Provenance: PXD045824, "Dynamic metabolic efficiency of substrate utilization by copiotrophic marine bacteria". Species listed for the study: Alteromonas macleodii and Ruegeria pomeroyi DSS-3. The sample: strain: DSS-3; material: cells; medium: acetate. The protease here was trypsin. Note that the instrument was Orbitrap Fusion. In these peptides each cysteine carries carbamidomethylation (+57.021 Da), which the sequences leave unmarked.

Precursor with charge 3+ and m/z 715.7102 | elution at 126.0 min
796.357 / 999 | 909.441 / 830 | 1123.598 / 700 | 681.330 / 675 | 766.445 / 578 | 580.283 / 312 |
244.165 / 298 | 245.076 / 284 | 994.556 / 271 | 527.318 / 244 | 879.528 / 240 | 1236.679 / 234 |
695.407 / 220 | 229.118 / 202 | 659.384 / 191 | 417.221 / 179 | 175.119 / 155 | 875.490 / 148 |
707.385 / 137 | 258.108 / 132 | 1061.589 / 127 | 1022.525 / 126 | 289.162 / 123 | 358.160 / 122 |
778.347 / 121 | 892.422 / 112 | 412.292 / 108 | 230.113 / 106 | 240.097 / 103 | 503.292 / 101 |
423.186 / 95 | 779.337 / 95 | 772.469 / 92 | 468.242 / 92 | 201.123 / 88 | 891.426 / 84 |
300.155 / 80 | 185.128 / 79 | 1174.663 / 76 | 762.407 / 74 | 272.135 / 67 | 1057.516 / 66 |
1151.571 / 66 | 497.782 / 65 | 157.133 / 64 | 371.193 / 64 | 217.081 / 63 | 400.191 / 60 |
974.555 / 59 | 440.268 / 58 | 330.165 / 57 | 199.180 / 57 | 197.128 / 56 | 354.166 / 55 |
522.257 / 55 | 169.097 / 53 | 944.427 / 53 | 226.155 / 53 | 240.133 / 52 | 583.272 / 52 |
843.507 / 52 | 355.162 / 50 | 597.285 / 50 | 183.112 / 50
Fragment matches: y1 at 175.119 | y2 at 289.162 | y3 at 417.221 | y4 at 580.283 | y5 at 681.330 | y6 at 796.357 | y7 at 909.441 | y8 at 1022.525 | y9 at 1151.571 | b4 at 412.292 | b5 at 527.318 | b7 at 695.407 | b8 at 766.445 | b9 at 879.528 | b9++ at 440.268 | b10 at 994.556 | b10++ at 497.782 | b11 at 1123.598 | b12 at 1236.679 | y2-NH3 at 272.135 | y3-NH3 at 400.191 | y6-H2O at 778.347 | y6-NH3 at 779.337 | y7-H2O at 891.426 | y7-NH3 at 892.422 | b2-NH3 at 169.097 | internal-AL-CO at 157.133 | internal-AL at 185.128 | internal-ID-CO at 201.123 | internal-DT at 217.081 | internal-ID at 229.118 | internal-PAA at 240.133 | internal-DE at 245.076 | internal-ALD at 300.155 | internal-IDT at 330.165 | internal-DPAA at 355.162 | internal-LDE at 358.160 | internal-AALD at 371.193 | internal-PAALD at 468.242 | internal-PAALDE at 597.285
Proposed peptide: KGLIDPAALDEIIDTYQNR (99%)
Mods: none; Chemical formula: C94H153N25O32; Calculated monoisotopic mass: 2144.1113 Da; Intensity explained: 78%; Backbone bonds with an ion: 14 of 18; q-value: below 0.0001; Measured neutral mass: 2144.109 Da; Order taken from the database: K1-I4, P6-A7